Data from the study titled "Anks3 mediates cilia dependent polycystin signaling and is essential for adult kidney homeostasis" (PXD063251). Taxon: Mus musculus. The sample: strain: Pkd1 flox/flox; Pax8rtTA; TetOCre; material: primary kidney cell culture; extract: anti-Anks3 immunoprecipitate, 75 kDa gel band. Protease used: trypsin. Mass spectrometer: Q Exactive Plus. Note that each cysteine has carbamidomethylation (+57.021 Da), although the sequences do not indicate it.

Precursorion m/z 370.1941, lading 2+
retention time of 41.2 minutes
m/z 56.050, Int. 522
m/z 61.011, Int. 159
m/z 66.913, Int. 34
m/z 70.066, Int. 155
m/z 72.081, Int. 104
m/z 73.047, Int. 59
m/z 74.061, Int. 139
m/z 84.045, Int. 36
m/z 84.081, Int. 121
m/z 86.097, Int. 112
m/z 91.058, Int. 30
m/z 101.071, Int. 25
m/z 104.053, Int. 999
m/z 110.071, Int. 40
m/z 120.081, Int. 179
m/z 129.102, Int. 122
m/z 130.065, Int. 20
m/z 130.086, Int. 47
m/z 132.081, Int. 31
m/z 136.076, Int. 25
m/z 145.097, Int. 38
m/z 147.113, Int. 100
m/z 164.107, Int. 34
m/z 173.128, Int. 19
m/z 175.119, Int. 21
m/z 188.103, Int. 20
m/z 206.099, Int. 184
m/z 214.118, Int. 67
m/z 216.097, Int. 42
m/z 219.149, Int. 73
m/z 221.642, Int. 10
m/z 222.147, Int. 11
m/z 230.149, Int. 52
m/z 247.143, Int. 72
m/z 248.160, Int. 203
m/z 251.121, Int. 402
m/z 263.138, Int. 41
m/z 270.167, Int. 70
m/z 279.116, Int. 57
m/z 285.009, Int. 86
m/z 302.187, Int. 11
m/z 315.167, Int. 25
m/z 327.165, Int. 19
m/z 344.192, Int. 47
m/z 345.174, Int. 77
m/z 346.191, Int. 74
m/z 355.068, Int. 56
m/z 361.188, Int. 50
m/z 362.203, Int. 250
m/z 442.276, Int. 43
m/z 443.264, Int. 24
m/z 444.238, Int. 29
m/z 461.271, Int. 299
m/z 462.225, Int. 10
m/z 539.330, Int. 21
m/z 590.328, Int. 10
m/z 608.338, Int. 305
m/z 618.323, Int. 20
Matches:
#1 MFAAATK (confidence 90%)
Elemental formula: C33H54N8O9S; Precursor error: +0.3 ppm; Explained intensity: 54%; Backbone bonds with an ion: 4 of 6; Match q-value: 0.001; Source protein: Pejvakin (Pjvk, Q0ZLH2); Residues: 1-7; Organism: Mus musculus; Order not shown by the fragments: none
Peak annotations: 147.11: y1 | 248.16: y2 | 461.27: y5 | 608.34: y6 | 279.12: b2 | 129.10: y1-H2O | 130.09: y1-NH3 | 230.15: y2-H2O | 443.26: y5-H2O | 590.33: y6-H2O | 251.12: a2 | 361.19: parent-H2O^2+ | 214.12: int. AAA | 315.17: int. AAAT | 74.06: immonium T | 84.08: immonium K-NH3 | 104.05: immonium M | 120.08: immonium F